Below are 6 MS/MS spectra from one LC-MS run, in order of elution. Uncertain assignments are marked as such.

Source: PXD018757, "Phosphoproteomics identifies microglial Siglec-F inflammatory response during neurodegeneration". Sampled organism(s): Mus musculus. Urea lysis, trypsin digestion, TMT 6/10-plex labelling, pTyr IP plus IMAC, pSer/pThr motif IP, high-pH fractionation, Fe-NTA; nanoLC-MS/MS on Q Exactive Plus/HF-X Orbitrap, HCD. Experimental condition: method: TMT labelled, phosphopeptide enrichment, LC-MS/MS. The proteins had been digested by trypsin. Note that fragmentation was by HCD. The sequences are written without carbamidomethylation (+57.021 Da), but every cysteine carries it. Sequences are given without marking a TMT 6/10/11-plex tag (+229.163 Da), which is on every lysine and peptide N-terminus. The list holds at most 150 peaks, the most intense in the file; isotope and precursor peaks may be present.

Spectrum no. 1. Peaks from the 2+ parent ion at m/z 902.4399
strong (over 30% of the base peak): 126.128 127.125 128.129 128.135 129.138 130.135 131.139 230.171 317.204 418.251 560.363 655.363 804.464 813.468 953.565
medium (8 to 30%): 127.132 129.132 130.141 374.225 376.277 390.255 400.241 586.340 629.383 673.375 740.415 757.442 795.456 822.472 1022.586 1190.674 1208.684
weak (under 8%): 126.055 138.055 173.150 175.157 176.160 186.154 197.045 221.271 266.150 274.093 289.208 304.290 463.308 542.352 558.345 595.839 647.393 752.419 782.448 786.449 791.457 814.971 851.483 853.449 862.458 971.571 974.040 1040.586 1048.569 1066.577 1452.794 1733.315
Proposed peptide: STPAS[Phospho]PVQS[Phospho]PSK
Conf.: 98%
Modified residues: phosphorylation on S5 and phosphorylation on S9
Molecular formula: C66[13C]8H126N16[15N]2O29P2
Monoisotopic mass: 1802.8622 Da
Bonds covered: 6 of 11
Neutral mass: 1802.865 Da
What each peak is:
126.128 → reporter
230.171 → intact tag
560.363 → y3
418.251 → b2
128.135 → reporter
655.363 → b5-H3PO4
130.135 → reporter
127.125 → reporter
129.138 → reporter
131.139 → reporter
128.129 → reporter
317.204 → b1
953.565 → y7-H3PO4
127.132 → reporter
130.141 → reporter
390.255 → a2
129.132 → reporter
757.442 → y5-H3PO4
586.340 → b4
400.241 → b2-H2O
376.277 → y1
629.383 → y4-H3PO4
542.352 → y3-H2O
289.208 → a1
558.345 → a4
851.483 → b7-H3PO4
853.449 → precursor-H3PO4^2
752.419 → b6-H3PO4
463.308 → y2

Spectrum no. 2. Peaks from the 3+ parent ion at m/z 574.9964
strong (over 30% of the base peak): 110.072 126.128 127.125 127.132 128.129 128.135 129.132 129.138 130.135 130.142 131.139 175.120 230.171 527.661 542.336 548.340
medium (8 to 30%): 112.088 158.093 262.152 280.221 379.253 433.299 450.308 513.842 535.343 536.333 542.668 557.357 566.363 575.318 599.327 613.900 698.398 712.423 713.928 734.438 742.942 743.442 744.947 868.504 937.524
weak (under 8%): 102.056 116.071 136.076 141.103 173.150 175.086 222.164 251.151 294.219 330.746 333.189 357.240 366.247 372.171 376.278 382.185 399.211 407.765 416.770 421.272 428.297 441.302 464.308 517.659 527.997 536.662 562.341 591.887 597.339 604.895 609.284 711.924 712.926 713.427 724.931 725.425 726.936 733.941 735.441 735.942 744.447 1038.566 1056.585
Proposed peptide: KTS[Phospho]GLVSLHSR
Conf.: 95%
Modified residues: phosphorylation on S3
Molecular formula: C66[13C]8H130N19[15N]2O23P
Monoisotopic mass: 1721.9595 Da
Bonds covered: 7 of 10
Neutral mass: 1721.967 Da
What each peak is:
129.132 → reporter
126.128 → reporter
127.132 → reporter
129.138 → reporter
127.125 → reporter
130.135 → reporter
110.072 → H immonium
128.129 → reporter
230.171 → intact tag
542.336 → precursor-H3PO4^3
131.139 → reporter
128.135 → reporter
130.142 → reporter
175.120 → y1
599.327 → y5
557.357 → b7-H3PO4^2
379.253 → b3-H3PO4^2
542.668 → precursor-H3PO4^3 isotope
698.398 → y6
937.524 → y9-H3PO4
112.088 → R-NH3 immonium
613.900 → b8-H3PO4^2
513.842 → b6-H3PO4^2
262.152 → y2
158.093 → y1-NH3
868.504 → y8
407.765 → b4-H3PO4^2
382.185 → y3-NH3
294.219 → b1^2
1038.566 → y10-H3PO4
399.211 → y3
597.339 → b7-H2O^2
464.308 → b5-H3PO4^2

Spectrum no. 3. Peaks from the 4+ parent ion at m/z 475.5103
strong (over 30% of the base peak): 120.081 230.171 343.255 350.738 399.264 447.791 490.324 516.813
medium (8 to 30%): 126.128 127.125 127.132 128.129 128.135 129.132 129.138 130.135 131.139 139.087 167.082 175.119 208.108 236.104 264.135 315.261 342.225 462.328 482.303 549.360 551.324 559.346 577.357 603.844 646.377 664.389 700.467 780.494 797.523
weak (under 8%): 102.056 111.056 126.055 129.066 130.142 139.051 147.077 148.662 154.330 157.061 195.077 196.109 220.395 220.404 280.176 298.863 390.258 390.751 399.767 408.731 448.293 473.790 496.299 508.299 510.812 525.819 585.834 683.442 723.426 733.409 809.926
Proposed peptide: LFSSSSS[Phospho]PPPAKR
Conf.: 95%
Modified residues: phosphorylation on S7
Molecular formula: C76[13C]8H138N19[15N]2O26P
Monoisotopic mass: 1898.0069 Da
Bonds covered: 8 of 12
Neutral mass: 1898.012 Da
What each peak is:
399.264 → y5^2
343.255 → b1
447.791 → y6^2
120.081 → F immonium
490.324 → b2
230.171 → intact tag
350.738 → y4^2
315.261 → a1
577.357 → b3
482.303 → y7-H3PO4^2
559.346 → b3-H2O
646.377 → b4-H2O
130.135 → reporter
797.523 → y5
128.129 → reporter
127.125 → reporter
126.128 → reporter
175.119 → y1
127.132 → reporter
664.389 → b4
128.135 → reporter
129.138 → reporter
131.139 → reporter
700.467 → y4
129.132 → reporter
780.494 → y5-NH3
462.328 → a2
549.360 → a3
342.225 → y4-NH3^2
390.751 → y5-NH3^2
448.293 → y6^2 isotope
733.409 → b5-H2O
683.442 → y4-NH3
525.819 → y8-H3PO4^2
399.767 → y5^2 isotope
298.863 → y6^3
130.142 → reporter

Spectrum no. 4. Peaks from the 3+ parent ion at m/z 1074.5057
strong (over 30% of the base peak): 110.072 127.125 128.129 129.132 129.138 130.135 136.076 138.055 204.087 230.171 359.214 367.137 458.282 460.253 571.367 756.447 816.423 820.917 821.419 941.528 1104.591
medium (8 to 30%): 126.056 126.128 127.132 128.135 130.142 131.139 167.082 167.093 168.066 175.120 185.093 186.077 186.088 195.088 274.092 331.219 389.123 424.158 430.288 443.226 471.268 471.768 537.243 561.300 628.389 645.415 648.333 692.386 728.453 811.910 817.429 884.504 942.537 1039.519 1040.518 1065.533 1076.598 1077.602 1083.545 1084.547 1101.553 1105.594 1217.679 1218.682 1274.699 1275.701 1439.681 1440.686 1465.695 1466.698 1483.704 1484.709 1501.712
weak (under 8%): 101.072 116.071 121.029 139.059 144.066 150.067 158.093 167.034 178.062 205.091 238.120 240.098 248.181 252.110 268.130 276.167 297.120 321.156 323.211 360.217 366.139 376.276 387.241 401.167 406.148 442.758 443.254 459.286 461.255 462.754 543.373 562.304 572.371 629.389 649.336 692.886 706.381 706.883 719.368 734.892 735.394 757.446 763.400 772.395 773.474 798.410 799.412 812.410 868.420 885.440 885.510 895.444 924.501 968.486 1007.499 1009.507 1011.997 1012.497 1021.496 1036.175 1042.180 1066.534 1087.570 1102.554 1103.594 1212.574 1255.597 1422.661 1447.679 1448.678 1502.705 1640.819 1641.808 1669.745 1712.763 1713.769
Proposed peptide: EVLGQQGYIGHGGDPSS[Phospho]EPTSPASTPSTR
Conf.: 45%
Could also be: EVLGQQGYIGHGGDPS[Phospho]SEPTSPASTPSTR, 35%; EVLGQQGYIGHGGDPSSEPTS[Phospho]PASTPSTR, 10%
Neutral mass: 3220.495 Da
What each peak is (best match):
110.072 → H immonium
816.423 → y8
127.125 → reporter
1104.591 → b8
941.528 → b7
571.367 → b3
136.076 → Y immonium
460.253 → y4
458.282 → b2
756.447 → b5
359.214 → b1
128.129 → reporter
129.138 → reporter
230.171 → intact tag
821.419 → b14^2 isotope
367.137 → int(HGGD)
130.135 → reporter
820.917 → b14^2
129.132 → reporter
167.093 → int(GH-CO)
195.088 → int(GH)
175.120 → y1
131.139 → reporter
1274.699 → b10
1483.704 → y15-H3PO4
1217.679 → b9
1076.598 → a8
128.135 → reporter
126.128 → reporter
884.504 → b6
817.429 → y8 isotope
1275.701 → b10 isotope
1484.709 → y15-H3PO4 isotope
127.132 → reporter
443.226 → y4-NH3
628.389 → b4
1105.594 → b8 isotope
1083.545 → y11-H2O
130.142 → reporter
1218.682 → b9 isotope
942.537 → b7 isotope
648.333 → y6
331.219 → a1
561.300 → y5
728.453 → a5
1084.547 → y11-H2O isotope
186.088 → int(GQ)
430.288 → a2
1077.602 → a8 isotope
811.910 → b14-H2O^2
1101.553 → y11
185.093 → int(PS)
167.082 → int(PS-H2O)
706.381 → b11^2
252.110 → int(GHG)
885.510 → b6 isotope
101.072 → Q immonium
734.892 → b12^2
757.446 → b5 isotope
763.400 → b13^2
812.410 → b14-H2O^2 isotope
461.255 → y4 isotope
1012.497 → b18-H3PO4^2 isotope
1640.819 → b14
885.440 → y9-H2O
158.093 → y1-NH3
719.368 → y7
1102.554 → y11 isotope
706.883 → b11^2 isotope
276.167 → y2
629.389 → b4 isotope
735.394 → b12^2 isotope
1712.763 → y18-H3PO4
572.371 → b3 isotope
1713.769 → y18-H3PO4 isotope
360.217 → b1 isotope
562.304 → y5 isotope
1087.570 → b8-NH3
1011.997 → b18-H3PO4^2
924.501 → b7-NH3
798.410 → y8-H2O
543.373 → a3
459.286 → b2 isotope
649.336 → y6 isotope

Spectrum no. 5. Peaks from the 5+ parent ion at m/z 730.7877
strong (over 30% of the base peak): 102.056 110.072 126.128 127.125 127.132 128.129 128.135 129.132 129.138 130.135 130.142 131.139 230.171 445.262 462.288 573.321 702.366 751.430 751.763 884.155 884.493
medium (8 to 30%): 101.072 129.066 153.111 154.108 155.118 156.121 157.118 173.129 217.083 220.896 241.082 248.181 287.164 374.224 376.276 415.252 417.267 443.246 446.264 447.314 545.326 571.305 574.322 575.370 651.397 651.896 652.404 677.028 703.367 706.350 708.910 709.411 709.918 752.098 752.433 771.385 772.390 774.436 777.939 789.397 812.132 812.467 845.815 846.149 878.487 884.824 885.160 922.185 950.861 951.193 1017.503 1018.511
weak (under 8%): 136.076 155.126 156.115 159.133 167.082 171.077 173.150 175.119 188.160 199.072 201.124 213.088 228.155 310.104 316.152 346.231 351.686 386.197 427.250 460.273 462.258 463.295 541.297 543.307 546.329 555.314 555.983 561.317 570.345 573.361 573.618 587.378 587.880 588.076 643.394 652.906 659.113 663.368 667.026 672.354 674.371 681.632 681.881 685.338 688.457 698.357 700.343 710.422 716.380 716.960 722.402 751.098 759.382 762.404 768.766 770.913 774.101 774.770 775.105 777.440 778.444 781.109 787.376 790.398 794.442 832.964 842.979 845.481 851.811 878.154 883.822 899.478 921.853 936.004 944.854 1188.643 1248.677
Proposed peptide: GSAQESLDTIS[Phospho]PKNQHDEKELQAK
Conf.: 75%
Could also be: GSAQESLDT[Phospho]ISPKNQHDEKELQAK, 15%
Neutral mass: 3648.902 Da
What each peak is (best match):
128.129 → reporter
129.138 → reporter
127.132 → reporter
128.135 → reporter
129.132 → reporter
130.135 → reporter
445.262 → b3
131.139 → reporter
127.125 → reporter
230.171 → intact tag
126.128 → reporter
573.321 → b4
102.056 → E immonium
130.142 → reporter
110.072 → H immonium
751.430 → y13^3
702.366 → b5
751.763 → y13^3 isotope
789.397 → b6
101.072 → Q immonium
376.276 → y1
374.224 → b2
703.367 → b5 isotope
574.322 → b4 isotope
447.314 → y2
545.326 → a4
417.267 → a3
1017.503 → b8
752.433 → y13^3 3rd isotope
752.098 → y13^3 2nd isotope
446.264 → b3 isotope
771.385 → b6-H2O
878.487 → y16^3
575.370 → y3
1018.511 → b8 isotope
587.880 → y6^2
790.398 → b6 isotope
555.314 → b4-H2O
688.457 → y4
685.338 → b5-NH3
316.152 → int(SLD)
346.231 → a2
643.394 → y7-H2O^2
427.250 → b3-H2O
674.371 → a5
546.329 → a4 isotope

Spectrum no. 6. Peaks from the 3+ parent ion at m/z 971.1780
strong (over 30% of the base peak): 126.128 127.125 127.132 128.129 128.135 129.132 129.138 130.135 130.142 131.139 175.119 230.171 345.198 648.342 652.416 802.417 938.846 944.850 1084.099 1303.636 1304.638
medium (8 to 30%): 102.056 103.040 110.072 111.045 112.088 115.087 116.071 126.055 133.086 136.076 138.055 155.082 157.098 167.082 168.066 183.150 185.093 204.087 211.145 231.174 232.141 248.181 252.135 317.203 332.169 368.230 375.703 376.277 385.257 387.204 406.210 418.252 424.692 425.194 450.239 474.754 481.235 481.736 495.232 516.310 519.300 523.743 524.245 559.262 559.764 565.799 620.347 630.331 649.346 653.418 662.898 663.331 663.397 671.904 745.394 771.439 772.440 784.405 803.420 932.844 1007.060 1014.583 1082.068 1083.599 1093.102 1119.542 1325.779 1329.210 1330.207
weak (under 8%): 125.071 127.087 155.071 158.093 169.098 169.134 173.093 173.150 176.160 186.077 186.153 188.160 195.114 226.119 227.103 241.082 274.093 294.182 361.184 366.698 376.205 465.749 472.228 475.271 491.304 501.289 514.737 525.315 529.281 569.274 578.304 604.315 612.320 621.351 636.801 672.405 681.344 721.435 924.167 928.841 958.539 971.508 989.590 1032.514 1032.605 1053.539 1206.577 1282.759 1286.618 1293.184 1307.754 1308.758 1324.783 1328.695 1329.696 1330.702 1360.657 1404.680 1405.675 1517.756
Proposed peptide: STTEPGPPGYSVSPPVPGRS[Phospho]PGLPIR
Conf.: 70%
Could also be: STTEPGPPGYSVS[Phospho]PPVPGRSPGLPIR, 25%
Neutral mass: 2910.512 Da
What each peak is (best match):
648.342 → b4
129.132 → reporter
127.132 → reporter
230.171 → intact tag
128.129 → reporter
130.135 → reporter
652.416 → y6
128.135 → reporter
127.125 → reporter
129.138 → reporter
130.142 → reporter
131.139 → reporter
175.119 → y1
126.128 → reporter
802.417 → b6
1303.636 → b11
1304.638 → b11 isotope
385.257 → y3
519.300 → b3
620.347 → a4
653.418 → y6 isotope
663.397 → y13-H3PO4^2 isotope
136.076 → Y immonium
368.230 → y3-NH3
803.420 → b6 isotope
630.331 → b4-H2O
662.898 → y13-H3PO4^2
317.203 → b1
418.252 → b2
649.346 → b4 isotope
102.056 → E immonium
406.210 → int(PGPPG)
252.135 → int(PGP)
1325.779 → y13-H3PO4 isotope
1083.599 → y22-H3PO4^2
516.310 → y10-H3PO4^2
112.088 → R-NH3 immonium
784.405 → b6-H2O
745.394 → b5
231.174 → intact tag isotope
721.435 → y7-H3PO4
294.182 → int(PPV)
1053.539 → b9
1324.783 → y13-H3PO4
491.304 → a3
501.289 → b3-H2O
621.351 → a4 isotope
569.274 → int(PGPPGY)
158.093 → y1-NH3